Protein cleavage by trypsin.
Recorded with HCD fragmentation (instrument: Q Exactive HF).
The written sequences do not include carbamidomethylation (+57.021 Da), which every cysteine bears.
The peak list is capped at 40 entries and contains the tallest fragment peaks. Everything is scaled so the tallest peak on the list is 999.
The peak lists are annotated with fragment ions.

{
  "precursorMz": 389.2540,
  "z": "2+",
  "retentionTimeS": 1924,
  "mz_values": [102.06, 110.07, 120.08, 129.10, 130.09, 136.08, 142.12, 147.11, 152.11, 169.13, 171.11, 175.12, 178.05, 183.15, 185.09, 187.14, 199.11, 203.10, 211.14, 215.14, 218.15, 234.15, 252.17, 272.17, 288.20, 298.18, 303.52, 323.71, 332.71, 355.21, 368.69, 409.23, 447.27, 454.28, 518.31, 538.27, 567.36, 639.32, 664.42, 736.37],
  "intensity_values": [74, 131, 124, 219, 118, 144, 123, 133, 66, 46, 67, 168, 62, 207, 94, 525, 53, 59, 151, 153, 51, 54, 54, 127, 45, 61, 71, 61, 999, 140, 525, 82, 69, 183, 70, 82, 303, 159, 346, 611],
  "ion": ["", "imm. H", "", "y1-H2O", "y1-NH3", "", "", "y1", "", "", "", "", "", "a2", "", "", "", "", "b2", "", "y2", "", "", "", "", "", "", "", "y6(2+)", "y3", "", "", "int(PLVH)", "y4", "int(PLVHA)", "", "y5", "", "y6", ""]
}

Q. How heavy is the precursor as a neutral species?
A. Neutral mass: 776.493 Da; formula: (m/z − 1.00728) × 2.

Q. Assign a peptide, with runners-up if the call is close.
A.
1. LPLVHAK (99%)